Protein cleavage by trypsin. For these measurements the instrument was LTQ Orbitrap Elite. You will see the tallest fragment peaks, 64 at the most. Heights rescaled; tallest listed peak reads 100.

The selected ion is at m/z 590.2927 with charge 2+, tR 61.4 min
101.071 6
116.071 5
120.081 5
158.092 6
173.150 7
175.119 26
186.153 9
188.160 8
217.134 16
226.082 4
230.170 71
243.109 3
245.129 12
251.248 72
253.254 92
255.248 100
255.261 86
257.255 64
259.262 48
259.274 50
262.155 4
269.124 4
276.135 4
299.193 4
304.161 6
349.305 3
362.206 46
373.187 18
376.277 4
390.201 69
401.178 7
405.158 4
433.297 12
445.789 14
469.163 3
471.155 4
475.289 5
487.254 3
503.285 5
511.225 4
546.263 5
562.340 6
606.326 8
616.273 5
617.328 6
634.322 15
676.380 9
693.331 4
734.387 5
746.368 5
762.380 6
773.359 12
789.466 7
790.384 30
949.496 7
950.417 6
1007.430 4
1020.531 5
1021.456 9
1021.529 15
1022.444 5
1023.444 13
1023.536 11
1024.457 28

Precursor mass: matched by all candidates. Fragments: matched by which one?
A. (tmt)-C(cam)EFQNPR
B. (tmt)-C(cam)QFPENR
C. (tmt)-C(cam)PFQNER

Result: C, (tmt)-C(cam)PFQNER. b and y ions that find a matching peak: 3 for A, 4 for B and 9 for C.

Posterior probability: 99%
Matched peaks: [(101.07, "imm(Q)"), (120.08, "imm(F)"), (158.09, "y1-NH3"), (175.12, "y1"), (230.17, "cleaved tag"), (304.16, "y2"), (362.21, "a1"), (373.19, "internal-PFQ"), (390.20, "b1"), (401.18, "y3-NH3"), (487.25, "b2"), (546.26, "y4"), (606.33, "a3"), (616.27, "internal-PFQNE"), (634.32, "b3"), (693.33, "y5"), (734.39, "a4"), (762.38, "b4"), (773.36, "y6-NH3"), (790.38, "y6")]